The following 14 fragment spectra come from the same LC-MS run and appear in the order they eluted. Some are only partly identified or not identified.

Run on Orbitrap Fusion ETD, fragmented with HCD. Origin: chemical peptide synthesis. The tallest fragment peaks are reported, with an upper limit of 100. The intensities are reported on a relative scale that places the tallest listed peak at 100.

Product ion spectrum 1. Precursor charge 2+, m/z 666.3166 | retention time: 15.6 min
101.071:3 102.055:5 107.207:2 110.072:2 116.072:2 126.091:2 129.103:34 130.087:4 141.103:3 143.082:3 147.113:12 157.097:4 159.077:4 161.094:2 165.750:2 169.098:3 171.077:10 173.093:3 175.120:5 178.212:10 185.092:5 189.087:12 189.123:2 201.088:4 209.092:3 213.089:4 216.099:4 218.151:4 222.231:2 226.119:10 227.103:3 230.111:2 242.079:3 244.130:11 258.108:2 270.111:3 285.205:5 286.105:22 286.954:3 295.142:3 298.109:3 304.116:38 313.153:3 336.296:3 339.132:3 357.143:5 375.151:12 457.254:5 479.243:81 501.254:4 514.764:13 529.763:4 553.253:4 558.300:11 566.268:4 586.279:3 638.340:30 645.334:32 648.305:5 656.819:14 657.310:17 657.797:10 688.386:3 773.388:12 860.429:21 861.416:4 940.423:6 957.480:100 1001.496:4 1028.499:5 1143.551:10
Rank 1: STDAPSQSTGD[Dehydrated]RK (0.70) or something else (0.30)
Assigned peaks: 957.480 y9, 479.243 y9²⁺, 304.116 b3, 129.103 y1-H2O, 645.334 y6, 286.105 b3-H2O, 860.429 y8, 657.310 precursor-H2O²⁺, 514.764 y10²⁺, 375.151 b4, 773.388 y7, 189.087 b2, 147.113 y1, 558.300 y5, 657.797 precursor-NH3²⁺, 171.077 b2-H2O, 1143.551 y11, 457.254 y4, 1028.499 y10, 357.143 b4-H2O, 285.205 y2-H2O, 185.092 int. PS, 130.087 y1-NH3, 159.077 int. TG, 157.097 int. PS-CO, 216.099 int. SQ, 169.098 int. AP, 101.071 imm Q, 295.142 int. PSQ-H2O, 313.153 int. PSQ, 141.103 int. AP-CO, 161.094 a2

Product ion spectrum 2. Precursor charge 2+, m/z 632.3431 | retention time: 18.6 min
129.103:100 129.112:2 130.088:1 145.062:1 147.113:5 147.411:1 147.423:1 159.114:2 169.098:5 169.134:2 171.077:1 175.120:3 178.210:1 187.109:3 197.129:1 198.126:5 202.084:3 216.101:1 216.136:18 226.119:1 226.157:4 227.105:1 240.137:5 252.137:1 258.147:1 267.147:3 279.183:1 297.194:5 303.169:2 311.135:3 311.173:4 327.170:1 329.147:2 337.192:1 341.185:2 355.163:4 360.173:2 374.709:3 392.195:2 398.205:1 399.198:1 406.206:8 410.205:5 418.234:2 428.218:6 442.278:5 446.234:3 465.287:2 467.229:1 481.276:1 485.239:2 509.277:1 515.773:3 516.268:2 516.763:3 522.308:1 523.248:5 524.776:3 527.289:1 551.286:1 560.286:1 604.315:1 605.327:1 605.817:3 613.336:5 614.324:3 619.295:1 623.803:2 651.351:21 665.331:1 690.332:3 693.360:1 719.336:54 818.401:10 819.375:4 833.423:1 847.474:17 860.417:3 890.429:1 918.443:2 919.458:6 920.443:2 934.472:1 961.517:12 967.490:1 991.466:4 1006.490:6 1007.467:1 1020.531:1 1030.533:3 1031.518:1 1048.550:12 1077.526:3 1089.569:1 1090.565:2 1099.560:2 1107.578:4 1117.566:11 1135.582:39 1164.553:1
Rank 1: KPAPAGEPVNSS[Dehydrated]K (0.90)
Monoisotopic mass: 1262.6619 Da
Bonds covered: 11 of 12
Residues whose order the peaks leave open: P4-A5
Assigned peaks: 129.103 y1-H2O, 1135.582 y12, 651.351 b7, 216.136 y2, 847.474 b9, 961.517 b10, 1048.550 b11, 1117.566 b12, 198.126 y2-H2O, 297.194 b3, 240.137 int. APA, 147.113 y1, 523.248 int. PAPAGE, 613.336 y6, 311.173 int. PVN, 355.163 int. PAGE, 226.157 b2, 524.776 b11²⁺, 1030.533 b11-H2O, 515.773 b11-H2O²⁺, 374.709 b8²⁺, 1099.560 b12-H2O, 516.268 b11-H2O²⁺ iso1, 303.169 y3, 465.287 b5, 967.490 y10, 399.198 y4-H2O, 1031.518 b11-NH3, 130.088 y1-NH3, 279.183 b3-H2O, 398.205 int. PVNS, 1020.531 y11-H2O, 226.119 int. PAG, 551.286 int. PAGEPV, 522.308 b6, 467.229 int. PVNSS[Dehydrated], 1089.569 a12, 337.192 int. PAPA

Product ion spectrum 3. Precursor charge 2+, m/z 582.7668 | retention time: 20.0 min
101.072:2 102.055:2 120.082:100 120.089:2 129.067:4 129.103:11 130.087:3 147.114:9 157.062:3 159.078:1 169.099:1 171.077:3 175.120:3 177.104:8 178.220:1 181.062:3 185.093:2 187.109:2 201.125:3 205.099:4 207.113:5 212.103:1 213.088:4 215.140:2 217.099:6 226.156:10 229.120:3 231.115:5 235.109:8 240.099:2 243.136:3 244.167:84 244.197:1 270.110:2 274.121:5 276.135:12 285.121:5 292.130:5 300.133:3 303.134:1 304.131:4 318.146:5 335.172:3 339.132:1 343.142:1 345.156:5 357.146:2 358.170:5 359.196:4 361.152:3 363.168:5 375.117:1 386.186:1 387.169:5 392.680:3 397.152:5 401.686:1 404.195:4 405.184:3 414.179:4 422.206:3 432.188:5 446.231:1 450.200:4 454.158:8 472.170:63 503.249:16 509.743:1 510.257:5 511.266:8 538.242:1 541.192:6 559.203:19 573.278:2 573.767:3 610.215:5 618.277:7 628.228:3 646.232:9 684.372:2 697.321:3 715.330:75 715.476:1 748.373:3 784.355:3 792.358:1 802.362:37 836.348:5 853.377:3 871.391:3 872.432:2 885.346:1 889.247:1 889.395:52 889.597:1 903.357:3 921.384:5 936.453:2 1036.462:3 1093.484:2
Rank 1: AGFSSPDGSDPK (0.99)
Monoisotopic mass: 1163.5095 Da
Bonds covered: 11 of 11
Residues whose order the peaks leave open: none
Assigned peaks: 120.082 imm F, 244.167 y2, 715.330 y7, 472.170 int. PDGSD, 889.395 y9, 802.362 y8, 503.249 y5, 276.135 b3, 129.103 y1-H2O, 226.156 y2-H2O, 147.114 y1, 235.109 int. FS, 177.104 int. GF-CO, 618.277 y6, 217.099 int. FS-H2O, 292.130 int. GFS, 432.188 b5-H2O, 358.170 y7²⁺, 207.113 int. FS-CO, 363.168 b4, 345.156 b4-H2O, 274.121 int. GFS-H2O, 205.099 int. GF, 213.088 int. PD, 129.067 b2, 450.200 b5, 359.196 y3, 573.767 precursor-H2O²⁺, 697.321 y7-H2O, 903.357 b10-H2O, 422.206 a5, 871.391 y9-H2O, 1036.462 y10, 335.172 a4, 784.355 y8-H2O, 392.680 y8-H2O²⁺, 130.087 y1-NH3, 101.072 a2, 270.110 int. PDG, 1093.484 y11, 357.146 int. SPDG, 185.093 int. SP, 375.117 int. DGSD, 446.231 y4, 401.686 y8²⁺, 538.242 y11-H2O²⁺

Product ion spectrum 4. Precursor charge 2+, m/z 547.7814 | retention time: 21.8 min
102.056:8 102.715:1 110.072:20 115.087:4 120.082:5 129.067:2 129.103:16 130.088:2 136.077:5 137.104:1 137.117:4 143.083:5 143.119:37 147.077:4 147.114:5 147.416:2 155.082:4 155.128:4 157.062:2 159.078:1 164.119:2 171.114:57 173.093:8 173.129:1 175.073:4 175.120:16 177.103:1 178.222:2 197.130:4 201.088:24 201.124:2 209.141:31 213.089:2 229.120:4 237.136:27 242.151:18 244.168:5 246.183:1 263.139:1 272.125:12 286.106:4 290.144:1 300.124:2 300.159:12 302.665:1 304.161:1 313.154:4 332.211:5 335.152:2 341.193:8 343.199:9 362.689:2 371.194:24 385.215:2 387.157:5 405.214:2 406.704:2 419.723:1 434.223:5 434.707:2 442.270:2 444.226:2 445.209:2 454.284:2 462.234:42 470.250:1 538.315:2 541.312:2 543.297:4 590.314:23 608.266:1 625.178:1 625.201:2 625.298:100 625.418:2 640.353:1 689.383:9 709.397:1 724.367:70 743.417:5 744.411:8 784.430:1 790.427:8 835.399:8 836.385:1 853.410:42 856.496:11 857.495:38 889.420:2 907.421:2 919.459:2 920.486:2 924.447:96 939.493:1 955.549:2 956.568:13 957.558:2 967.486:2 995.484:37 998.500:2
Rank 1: VAAEVYGTER (0.99)
Monoisotopic mass: 1093.5404 Da
Bonds covered: 9 of 9
Residues whose order the peaks leave open: none
Assigned peaks: 625.298 y5, 924.447 y8, 724.367 y6, 171.114 b2, 853.410 y7, 462.234 y4, 995.484 y9, 143.119 a2, 371.194 b4, 201.088 int. AE, 242.151 b3, 175.120 y1, 300.159 int. AEV, 272.125 int. AAE, 343.199 a4, 835.399 y7-H2O, 102.056 imm E, 173.093 int. AE-CO, 136.077 imm Y, 143.083 int. AA, 115.087 int. AA-CO, 313.154 y5²⁺, 229.120 int. EV, 201.124 int. EV-CO, 405.214 y3, 445.209 y4-NH3, 907.421 y8-NH3, 444.226 y4-H2O, 362.689 y6²⁺, 159.078 int. GT, 263.139 int. VY, 836.385 y7-NH3, 608.266 y5-NH3, 304.161 y2

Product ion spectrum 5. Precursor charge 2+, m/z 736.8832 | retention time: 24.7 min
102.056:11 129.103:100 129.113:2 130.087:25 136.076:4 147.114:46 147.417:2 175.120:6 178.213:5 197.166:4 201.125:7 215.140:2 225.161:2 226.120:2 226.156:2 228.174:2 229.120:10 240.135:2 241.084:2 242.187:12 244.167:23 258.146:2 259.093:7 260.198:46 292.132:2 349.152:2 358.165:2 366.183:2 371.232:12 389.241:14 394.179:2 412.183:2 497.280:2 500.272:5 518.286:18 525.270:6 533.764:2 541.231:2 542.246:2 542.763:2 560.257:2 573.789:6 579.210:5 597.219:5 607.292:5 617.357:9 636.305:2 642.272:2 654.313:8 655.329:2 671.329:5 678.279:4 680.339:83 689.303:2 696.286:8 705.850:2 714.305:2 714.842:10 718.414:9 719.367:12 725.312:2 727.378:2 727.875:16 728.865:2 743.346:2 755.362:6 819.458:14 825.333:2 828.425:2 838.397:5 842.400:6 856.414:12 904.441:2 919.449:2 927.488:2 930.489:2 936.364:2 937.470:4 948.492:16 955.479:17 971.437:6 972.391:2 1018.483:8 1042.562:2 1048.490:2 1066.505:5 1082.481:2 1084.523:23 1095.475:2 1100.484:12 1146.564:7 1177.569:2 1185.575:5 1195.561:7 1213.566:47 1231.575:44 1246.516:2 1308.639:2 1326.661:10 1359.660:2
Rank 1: LKD[Dehydrated]GEETTVEEIK (0.60) or LKDGE[Dehydrated]ETTVEEIK (0.30)
Too few site-determining ions to place the modification firmly.
Assigned peaks (top candidate): 129.103 y1-H2O, 680.339 y12²⁺, 1213.566 b11, 147.114 y1, 260.198 y2, 1231.575 y11, 130.087 y1-NH3, 1084.523 b10, 518.286 y4, 955.479 b9, 727.875 precursor-H2O²⁺, 948.492 y8, 389.241 y3, 819.458 y7, 371.232 y3-H2O, 856.414 b8, 242.187 b2, 102.056 imm E, 229.120 int. VE, 1326.661 b12, 617.357 y5, 654.313 b6, 1195.561 b11-H2O, 259.093 int. EE, 201.125 int. TV, 525.270 b5, 755.362 b7, 1066.505 b10-H2O, 671.329 y12-H2O²⁺, 607.292 b11²⁺, 838.397 b8-H2O, 500.272 y4-H2O, 1185.575 a11, 937.470 b9-H2O, 542.763 b10²⁺, 225.161 b2-NH3, 358.165 int. VEE, 241.084 int. EE-H2O, 412.183 int. KD[Dehydrated]GE, 930.489 y8-H2O, 1359.660 y12, 533.764 b10-H2O²⁺, 636.305 b6-H2O, 828.425 a8, 1308.639 b12-H2O, 927.488 a9, 497.280 a5, 226.120 int. KD[Dehydrated]

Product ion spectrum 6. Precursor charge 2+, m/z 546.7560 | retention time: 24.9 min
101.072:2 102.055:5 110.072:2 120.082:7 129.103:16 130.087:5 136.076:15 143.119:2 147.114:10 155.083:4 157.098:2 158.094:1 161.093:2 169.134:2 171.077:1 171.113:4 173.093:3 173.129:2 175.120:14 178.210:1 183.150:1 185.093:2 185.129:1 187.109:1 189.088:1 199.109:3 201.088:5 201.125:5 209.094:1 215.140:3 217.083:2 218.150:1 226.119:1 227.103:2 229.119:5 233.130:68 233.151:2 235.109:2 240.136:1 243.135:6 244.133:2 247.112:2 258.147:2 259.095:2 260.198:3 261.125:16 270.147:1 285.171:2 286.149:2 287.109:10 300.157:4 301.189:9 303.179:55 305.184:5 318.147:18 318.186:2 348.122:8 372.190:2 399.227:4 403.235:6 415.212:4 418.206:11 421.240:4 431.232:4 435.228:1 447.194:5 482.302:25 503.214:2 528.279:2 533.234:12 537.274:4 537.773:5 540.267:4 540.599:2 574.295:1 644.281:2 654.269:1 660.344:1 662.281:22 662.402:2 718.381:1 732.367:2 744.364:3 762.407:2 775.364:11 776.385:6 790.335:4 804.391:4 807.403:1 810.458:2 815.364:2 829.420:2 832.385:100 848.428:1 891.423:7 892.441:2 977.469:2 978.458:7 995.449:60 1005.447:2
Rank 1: PYGLEDDQR (0.99)
Monoisotopic mass: 1091.4884 Da
Bonds covered: 8 of 8
Residues whose order the peaks leave open: none
Assigned peaks: 832.385 y7, 233.130 a2, 995.449 y8, 303.179 y2, 662.281 y5, 318.147 b3, 261.125 b2, 136.076 imm Y, 175.120 y1, 533.234 y4, 418.206 y3, 775.364 y6, 403.235 a4, 243.135 int. LE, 102.055 imm E, 790.335 b7, 171.113 int. GL, 431.232 b4, 300.157 int. GLE, 215.140 int. LE-CO, 286.149 y2-NH3, 143.119 int. GL-CO, 815.364 y7-NH3, 244.133 int. LE iso1, 101.072 imm Q, 285.171 y2-H2O, 158.094 y1-NH3

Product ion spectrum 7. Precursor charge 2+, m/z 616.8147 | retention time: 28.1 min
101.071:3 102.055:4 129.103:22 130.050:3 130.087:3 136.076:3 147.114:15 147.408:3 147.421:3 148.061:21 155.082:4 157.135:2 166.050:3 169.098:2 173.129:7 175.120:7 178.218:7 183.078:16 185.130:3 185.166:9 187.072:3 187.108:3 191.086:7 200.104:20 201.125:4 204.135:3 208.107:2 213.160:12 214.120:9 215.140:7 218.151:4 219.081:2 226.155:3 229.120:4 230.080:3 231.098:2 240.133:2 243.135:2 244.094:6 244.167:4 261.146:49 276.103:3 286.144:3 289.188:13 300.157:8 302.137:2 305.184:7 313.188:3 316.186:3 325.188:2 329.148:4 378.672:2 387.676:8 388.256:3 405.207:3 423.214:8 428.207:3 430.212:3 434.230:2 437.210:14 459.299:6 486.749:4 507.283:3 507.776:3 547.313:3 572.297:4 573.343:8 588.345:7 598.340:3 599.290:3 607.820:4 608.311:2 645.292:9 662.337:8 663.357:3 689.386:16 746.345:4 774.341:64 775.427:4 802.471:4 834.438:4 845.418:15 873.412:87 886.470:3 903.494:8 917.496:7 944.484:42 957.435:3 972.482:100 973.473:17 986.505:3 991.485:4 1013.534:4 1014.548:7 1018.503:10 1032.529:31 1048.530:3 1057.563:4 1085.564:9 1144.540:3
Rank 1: SRGEGTGEVVLE (0.99)
Monoisotopic mass: 1231.6044 Da
Bonds covered: 6 of 11
Residues whose order the peaks leave open: S1-E4, G5-G7
Assigned peaks: 972.482 b10, 873.412 b9, 774.341 b8, 261.146 y2, 944.484 a10, 148.061 y1, 973.473 b10 iso1, 845.418 a9, 437.210 b9²⁺, 213.160 int. VL, 1085.564 b11, 185.166 int. VL-CO, 645.292 b7, 387.676 b8²⁺, 244.094 int. GEG, 102.055 imm E, 1057.563 a11, 201.125 int. EV-CO, 229.120 int. EV, 486.749 b10²⁺, 746.345 a8, 607.820 precursor-H2O²⁺, 430.212 b4, 428.207 b9-H2O²⁺, 187.072 int. GE, 286.144 int. GEV, 130.050 y1-H2O, 608.311 precursor-NH3²⁺, 243.135 y2-H2O, 378.672 b8-H2O²⁺

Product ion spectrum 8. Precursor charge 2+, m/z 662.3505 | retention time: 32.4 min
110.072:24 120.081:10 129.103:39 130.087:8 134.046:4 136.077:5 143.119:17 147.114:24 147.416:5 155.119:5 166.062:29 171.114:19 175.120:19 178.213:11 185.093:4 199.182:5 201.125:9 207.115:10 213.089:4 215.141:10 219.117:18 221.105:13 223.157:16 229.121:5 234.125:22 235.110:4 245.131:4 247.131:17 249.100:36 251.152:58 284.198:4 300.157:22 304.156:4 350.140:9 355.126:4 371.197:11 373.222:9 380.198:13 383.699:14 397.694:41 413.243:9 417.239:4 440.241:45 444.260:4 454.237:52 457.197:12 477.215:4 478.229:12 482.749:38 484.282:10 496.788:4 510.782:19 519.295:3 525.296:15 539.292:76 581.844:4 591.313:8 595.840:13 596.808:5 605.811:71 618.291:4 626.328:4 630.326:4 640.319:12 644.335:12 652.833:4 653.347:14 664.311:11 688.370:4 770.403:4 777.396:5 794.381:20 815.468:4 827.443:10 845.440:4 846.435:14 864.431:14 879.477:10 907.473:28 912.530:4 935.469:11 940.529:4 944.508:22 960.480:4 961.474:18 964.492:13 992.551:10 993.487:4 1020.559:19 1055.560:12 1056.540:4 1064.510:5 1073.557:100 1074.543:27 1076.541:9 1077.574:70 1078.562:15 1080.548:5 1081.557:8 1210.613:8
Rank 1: IHEEREILGLD (0.99)
Monoisotopic mass: 1322.6830 Da
Bonds covered: 9 of 10
Residues whose order the peaks leave open: R5-E6
Assigned peaks: 1073.557 y9, 539.292 b9²⁺, 605.811 y10²⁺, 1077.574 b9, 251.152 b2, 454.237 b7²⁺, 397.694 b6²⁺, 907.473 b7, 1074.543 y9 iso1, 110.072 imm H, 944.508 y8, 794.381 b6, 510.782 b8²⁺, 171.114 int. LG, 1020.559 b8, 143.119 int. LG-CO, 247.131 y2, 223.157 a2, 1078.562 b9 iso1, 653.347 precursor-H2O²⁺, 380.198 b3, 595.840 b10²⁺, 1055.560 y9-H2O, 992.551 a8, 879.477 a7, 413.243 int. EILG, 1210.613 y10, 596.808 y10-H2O²⁺, 229.121 y2-H2O, 815.468 y7, 284.198 int. ILG, 417.239 y4, 304.156 y3, 1056.540 y9-NH3, 134.046 y1

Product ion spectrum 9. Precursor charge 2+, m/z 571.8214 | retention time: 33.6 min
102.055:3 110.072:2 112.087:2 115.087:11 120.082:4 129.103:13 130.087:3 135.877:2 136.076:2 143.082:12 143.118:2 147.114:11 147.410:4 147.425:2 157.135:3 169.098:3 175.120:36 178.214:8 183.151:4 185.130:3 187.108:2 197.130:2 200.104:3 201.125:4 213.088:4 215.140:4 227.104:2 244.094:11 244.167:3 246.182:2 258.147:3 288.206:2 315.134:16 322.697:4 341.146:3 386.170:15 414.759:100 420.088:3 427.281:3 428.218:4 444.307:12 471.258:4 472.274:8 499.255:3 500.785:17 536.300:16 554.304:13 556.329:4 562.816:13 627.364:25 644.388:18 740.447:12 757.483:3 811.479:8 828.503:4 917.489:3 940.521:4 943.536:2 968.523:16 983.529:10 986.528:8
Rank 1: AAGDAIAEIRR (0.99)
Monoisotopic mass: 1141.6204 Da
Bonds covered: 8 of 10
Residues whose order the peaks leave open: A7-E8, I9-R10
Assigned peaks: 414.759 y7²⁺, 175.120 y1, 627.364 y5-NH3, 644.388 y5, 500.785 y9²⁺, 968.523 b10, 536.300 y10²⁺, 315.134 b4, 386.170 b5, 562.816 precursor-H2O²⁺, 740.447 y6-NH3, 143.082 b2, 444.307 y3, 115.087 a2, 244.094 int. AGD, 983.529 y9-NH3, 811.479 y7-NH3, 472.274 y8²⁺, 828.503 y7, 322.697 y5²⁺, 556.329 y4-NH3, 471.258 a6, 940.521 a10, 200.104 b3, 157.135 int. AI-CO, 102.055 imm E, 499.255 b6, 185.130 int. AI, 427.281 y3-NH3, 943.536 y8, 112.087 imm R-NH3

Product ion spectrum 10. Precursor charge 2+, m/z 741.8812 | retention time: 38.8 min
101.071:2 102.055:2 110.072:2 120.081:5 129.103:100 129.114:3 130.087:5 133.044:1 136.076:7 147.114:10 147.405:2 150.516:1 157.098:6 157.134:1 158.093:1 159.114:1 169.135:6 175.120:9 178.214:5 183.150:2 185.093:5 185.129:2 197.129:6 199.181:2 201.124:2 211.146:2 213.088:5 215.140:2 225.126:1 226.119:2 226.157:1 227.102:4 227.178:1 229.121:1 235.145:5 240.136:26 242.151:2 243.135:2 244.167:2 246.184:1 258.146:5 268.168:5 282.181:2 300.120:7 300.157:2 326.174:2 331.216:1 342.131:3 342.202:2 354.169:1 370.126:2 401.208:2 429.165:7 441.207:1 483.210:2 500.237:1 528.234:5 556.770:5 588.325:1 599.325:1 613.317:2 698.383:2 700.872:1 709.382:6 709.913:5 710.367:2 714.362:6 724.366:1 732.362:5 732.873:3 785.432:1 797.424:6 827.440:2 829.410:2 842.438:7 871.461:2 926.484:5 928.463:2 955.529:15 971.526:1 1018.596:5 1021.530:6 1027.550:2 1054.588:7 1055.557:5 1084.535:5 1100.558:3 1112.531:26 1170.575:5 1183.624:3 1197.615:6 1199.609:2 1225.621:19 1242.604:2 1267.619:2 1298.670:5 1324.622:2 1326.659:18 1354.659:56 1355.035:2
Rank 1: SPDEVLREGELE[Dehydrated]K (0.90)
Monoisotopic mass: 1481.7362 Da
Bonds covered: 10 of 12
Residues whose order the peaks leave open: S1-P2, G9-E10
Assigned peaks: 129.103 y1-H2O, 240.136 y2-H2O, 1112.531 b10, 1225.621 b11, 955.529 y8, 147.114 y1, 429.165 b4, 300.120 b3, 842.438 y7, 1054.588 y9, 157.098 a2, 1197.615 a11, 797.424 b7, 185.093 b2, 1298.670 y11, 258.146 y2, 1084.535 a10, 528.234 b5, 556.770 b10²⁺, 130.087 y1-NH3, 926.484 b8, 129.114 imm R, 732.873 precursor-H2O²⁺, 1183.624 y10, 342.131 int. PDE, 102.055 imm E, 300.157 int. GEL, 613.317 b11²⁺, 342.202 int. EVL, 354.169 int. ELE[Dehydrated], 441.207 int. PDEV, 500.237 a5

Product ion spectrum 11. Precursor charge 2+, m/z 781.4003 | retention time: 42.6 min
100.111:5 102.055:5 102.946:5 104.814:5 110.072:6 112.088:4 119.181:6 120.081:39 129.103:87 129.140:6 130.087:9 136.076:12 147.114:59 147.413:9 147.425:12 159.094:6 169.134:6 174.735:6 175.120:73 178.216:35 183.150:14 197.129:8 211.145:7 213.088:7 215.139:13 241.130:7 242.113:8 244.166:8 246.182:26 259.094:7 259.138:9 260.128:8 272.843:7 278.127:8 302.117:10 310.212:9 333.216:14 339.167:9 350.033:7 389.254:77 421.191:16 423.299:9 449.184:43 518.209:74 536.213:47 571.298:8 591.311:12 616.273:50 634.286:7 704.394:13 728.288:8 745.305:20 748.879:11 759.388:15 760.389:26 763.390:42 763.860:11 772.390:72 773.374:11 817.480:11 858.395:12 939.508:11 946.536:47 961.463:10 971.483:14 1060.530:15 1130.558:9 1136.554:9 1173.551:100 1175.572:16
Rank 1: [Acetyl]-STRNDELLSDLTR (0.75) or something else (0.25)
Assigned peaks: 1173.551 b10, 389.254 y3, 175.120 y1, 772.390 precursor-H2O²⁺, 616.273 b5, 946.536 y8, 745.305 b6, 421.191 b7-NH3²⁺, 1175.572 y10, 971.483 b8, 704.394 y6, 858.395 b7, 591.311 y5, 817.480 y7, 259.138 y2-NH3, 728.288 b6-NH3, 213.088 b2-H2O, 102.055 a1, 112.088 imm R-NH3

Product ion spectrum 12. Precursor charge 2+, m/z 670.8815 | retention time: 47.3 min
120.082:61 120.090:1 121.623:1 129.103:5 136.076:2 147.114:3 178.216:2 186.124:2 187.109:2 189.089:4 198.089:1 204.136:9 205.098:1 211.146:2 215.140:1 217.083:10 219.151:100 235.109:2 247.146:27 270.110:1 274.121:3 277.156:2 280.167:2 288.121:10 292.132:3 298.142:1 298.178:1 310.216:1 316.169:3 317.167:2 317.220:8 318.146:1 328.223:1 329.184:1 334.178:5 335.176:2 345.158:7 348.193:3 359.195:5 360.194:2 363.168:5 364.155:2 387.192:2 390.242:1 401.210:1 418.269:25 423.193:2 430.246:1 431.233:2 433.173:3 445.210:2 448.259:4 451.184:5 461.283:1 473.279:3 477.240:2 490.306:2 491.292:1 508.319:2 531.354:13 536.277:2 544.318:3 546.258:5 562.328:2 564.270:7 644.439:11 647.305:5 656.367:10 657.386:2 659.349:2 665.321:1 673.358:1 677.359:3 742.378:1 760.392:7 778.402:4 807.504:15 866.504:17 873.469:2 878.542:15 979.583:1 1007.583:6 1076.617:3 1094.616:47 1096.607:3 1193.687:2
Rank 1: FVSEAYLITLGK (0.50) or FVSEAYLLTLGK (0.50)
The I/L forms fit the peaks equally well.
Assigned peaks (top candidate): 219.151 a2, 120.082 imm F, 1094.616 y10, 247.146 b2, 418.269 y4, 878.542 y8, 807.504 y7, 531.354 y5, 644.439 y6, 217.083 int. SE, 288.121 int. SEA, 204.136 y2, 317.220 y3, 1007.583 y9, 451.184 int. SEAY, 129.103 y1-H2O, 334.178 b3, 189.089 int. SE-CO, 348.193 int. AYL, 316.169 b3-H2O, 147.114 y1, 187.109 y2-NH3, 1193.687 y11, 277.156 int. YL, 335.176 b3 iso1, 186.124 y2-H2O, 364.155 int. EAY, 235.109 int. AY, 136.076 imm Y, 387.192 int. VSEA, 445.210 b4-H2O, 477.240 int. EAYL, 328.223 int. LIT, 390.242 int. YLI, 310.216 int. LIT-H2O, 270.110 int. SEA-H2O, 491.292 int. YLIT, 215.140 int. IT, 461.283 int. AYLI

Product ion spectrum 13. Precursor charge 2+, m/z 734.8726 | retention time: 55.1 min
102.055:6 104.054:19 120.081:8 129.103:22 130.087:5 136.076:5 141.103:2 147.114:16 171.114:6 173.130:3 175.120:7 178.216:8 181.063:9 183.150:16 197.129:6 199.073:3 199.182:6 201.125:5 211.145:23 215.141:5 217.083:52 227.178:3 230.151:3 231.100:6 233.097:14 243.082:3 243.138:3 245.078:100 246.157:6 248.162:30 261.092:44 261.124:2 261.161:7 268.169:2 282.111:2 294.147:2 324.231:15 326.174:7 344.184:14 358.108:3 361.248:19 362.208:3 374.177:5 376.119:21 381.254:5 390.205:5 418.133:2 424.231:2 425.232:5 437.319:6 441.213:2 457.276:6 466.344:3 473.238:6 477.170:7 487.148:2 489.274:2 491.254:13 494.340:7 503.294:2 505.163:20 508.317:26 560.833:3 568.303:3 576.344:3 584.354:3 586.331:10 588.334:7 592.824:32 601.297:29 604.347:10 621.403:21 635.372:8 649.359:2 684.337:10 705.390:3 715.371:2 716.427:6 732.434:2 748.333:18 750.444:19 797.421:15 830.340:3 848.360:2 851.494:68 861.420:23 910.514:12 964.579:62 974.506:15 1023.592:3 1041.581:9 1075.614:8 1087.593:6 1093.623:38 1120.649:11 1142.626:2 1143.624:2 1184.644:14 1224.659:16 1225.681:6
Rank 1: EMDELTELFITK (0.99)
Monoisotopic mass: 1467.7167 Da
Bonds covered: 10 of 11
Residues whose order the peaks leave open: E1-M2
Assigned peaks: 245.078 int. DE, 851.494 y7, 964.579 y8, 217.083 int. DE-CO, 261.092 b2, 1093.623 y9, 248.162 y2, 508.317 y4, 129.103 y1-H2O, 376.119 b3, 621.403 y5, 505.163 b4, 361.248 y3, 750.444 y6, 104.054 imm M, 147.114 y1, 344.184 int. ELT, 233.097 a2, 491.254 int. TELF, 120.081 imm F, 1075.614 y9-H2O, 326.174 int. ELT-H2O, 477.170 a4, 261.161 int. LF, 231.100 int. TE, 457.276 int. LTEL, 102.055 a1, 197.129 int. LT-H2O, 215.141 int. LT, 390.205 int. ELF, 130.087 y1-NH3, 230.151 y2-H2O, 243.082 b2-H2O, 243.138 int. EL, 362.208 int. FIT, 358.108 b3-H2O, 732.434 y6-H2O, 503.294 int. ELFI, 487.148 b4-H2O

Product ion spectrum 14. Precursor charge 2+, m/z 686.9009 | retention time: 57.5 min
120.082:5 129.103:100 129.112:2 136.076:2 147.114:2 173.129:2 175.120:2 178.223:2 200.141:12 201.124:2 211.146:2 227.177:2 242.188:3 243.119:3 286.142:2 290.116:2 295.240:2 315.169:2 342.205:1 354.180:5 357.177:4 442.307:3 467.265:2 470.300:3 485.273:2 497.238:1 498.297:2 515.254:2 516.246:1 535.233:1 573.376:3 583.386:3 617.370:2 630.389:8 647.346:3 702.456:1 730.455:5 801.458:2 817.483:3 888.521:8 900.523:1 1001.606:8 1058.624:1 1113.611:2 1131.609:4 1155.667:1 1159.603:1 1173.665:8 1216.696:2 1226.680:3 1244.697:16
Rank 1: no peptide assigned